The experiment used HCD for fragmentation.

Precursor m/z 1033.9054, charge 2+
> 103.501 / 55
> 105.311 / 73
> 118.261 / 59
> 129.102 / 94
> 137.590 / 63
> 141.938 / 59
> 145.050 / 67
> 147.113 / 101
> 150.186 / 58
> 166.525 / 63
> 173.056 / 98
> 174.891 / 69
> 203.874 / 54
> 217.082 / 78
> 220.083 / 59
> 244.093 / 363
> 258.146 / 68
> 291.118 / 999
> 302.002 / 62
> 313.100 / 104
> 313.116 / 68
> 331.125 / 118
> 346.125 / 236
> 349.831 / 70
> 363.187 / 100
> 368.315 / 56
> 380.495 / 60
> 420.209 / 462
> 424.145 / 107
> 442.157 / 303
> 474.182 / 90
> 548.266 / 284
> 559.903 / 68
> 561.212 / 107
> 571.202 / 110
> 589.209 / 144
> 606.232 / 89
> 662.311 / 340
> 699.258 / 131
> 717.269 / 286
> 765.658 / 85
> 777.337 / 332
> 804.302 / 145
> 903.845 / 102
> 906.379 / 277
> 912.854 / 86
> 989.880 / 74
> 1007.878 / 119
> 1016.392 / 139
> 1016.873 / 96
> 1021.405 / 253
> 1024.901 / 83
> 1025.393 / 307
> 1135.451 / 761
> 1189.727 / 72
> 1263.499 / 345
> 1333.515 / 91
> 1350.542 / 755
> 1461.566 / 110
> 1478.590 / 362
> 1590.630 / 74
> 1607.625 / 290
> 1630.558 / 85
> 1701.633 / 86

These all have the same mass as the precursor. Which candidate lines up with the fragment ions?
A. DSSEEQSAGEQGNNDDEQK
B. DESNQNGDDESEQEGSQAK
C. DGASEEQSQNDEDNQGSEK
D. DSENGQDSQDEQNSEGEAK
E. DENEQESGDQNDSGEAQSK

Answer: C

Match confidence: 0.99
Ion assignments:
- 129.102: y1-H2O
- 147.113: y1
- 173.056: b2
- 217.082: int. SE
- 244.093: b3
- 258.146: y2-H2O
- 313.116: b4-H2O
- 331.125: b4
- 346.125: int. SEE
- 363.187: y3
- 420.209: y4
- 442.157: b5-H2O
- 474.182: int. SEEQ
- 548.266: y5
- 561.212: a6
- 571.202: b6-H2O
- 589.209: b6
- 662.311: y6
- 699.258: b7-H2O
- 717.269: b7
- 777.337: y7
- 804.302: b8
- 903.845: y16-NH3 2+
- 906.379: y8
- 1021.405: y9
- 1024.901: parent-H2O 2+
- 1025.393: parent-NH3 2+
- 1135.451: y10
- 1263.499: y11
- 1333.515: y12-NH3
- 1350.542: y12
- 1461.566: y13-NH3
- 1478.590: y13
- 1630.558: b15-NH3